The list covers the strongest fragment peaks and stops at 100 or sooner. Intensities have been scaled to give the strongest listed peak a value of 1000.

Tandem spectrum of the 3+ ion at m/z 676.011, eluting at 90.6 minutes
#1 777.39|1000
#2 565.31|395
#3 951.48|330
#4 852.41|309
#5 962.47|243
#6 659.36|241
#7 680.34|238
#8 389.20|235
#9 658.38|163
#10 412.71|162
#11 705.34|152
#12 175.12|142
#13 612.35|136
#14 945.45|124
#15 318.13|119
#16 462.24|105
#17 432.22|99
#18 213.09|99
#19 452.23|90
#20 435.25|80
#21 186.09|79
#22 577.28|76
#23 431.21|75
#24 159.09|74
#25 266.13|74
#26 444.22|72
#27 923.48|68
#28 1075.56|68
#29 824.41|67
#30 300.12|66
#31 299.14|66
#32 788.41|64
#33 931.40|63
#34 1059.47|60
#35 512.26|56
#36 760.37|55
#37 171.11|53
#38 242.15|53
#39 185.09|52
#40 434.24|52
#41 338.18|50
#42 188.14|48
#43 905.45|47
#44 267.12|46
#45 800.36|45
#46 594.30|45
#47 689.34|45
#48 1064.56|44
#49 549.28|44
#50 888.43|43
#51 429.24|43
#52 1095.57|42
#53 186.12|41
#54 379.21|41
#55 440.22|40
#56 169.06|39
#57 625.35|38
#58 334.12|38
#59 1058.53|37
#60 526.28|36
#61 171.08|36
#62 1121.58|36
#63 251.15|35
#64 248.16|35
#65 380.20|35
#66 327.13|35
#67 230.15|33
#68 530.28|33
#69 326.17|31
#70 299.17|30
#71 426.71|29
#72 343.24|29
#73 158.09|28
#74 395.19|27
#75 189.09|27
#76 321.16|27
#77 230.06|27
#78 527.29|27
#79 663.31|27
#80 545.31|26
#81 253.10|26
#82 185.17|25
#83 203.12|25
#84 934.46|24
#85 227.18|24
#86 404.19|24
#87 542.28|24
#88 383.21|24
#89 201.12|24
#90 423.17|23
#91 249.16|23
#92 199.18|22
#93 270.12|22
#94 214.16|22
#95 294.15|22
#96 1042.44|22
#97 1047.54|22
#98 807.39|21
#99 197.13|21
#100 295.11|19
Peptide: YYLHQFVIGQPDLNYR [99%]
Calculated mass: 2025.0108 Da
Intensity explained: 64%
Bond coverage: 14 of 15
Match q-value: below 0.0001
Source protein: alpha-glucosidase (BmMal2, D8KY55)
Precursor neutral mass: 2025.011 Da
Residues the ladder does not order: none
Fragment ions: 777.39 y6, 565.31 y4, 951.48 b7, 852.41 b6, 962.47 y8, 680.34 y5, 389.20 y6^2+, 705.34 b5, 175.12 y1, 945.45 y8-NH3, 213.09 int(PD), 452.23 y3, 186.09 int(GQ), 577.28 b4, 266.13 int(HQ), 444.22 y7-H2O^2+, 923.48 a7, 1075.56 y9, 824.41 a6, 299.14 a2, 512.26 int(HQFV), 760.37 y6-NH3, 171.11 int(IG), 185.09 int(PD-CO), 338.18 y2, 905.45 y7, 1064.56 b8, 549.28 a4, 888.43 y7-NH3, 379.21 int(LHQ), 440.22 b3, 1058.53 y9-NH3, 526.28 int(LHQF), 1121.58 b9, 251.15 int(LH), 380.20 y6-H2O^2+, 327.13 b2, 326.17 int(PDL), 299.17 int(IGQ), 426.71 b6^2+, 158.09 y1-NH3, 321.16 y2-NH3, 663.31 y5-NH3, 542.28 int(YLHQ), 1047.54 b8-NH3

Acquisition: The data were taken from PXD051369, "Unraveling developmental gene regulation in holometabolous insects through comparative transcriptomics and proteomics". Derived from Bombyx mori. Enzymatic digestion was performed using trypsin. Fragmentation: HCD; instrument: Orbitrap Exploris 480.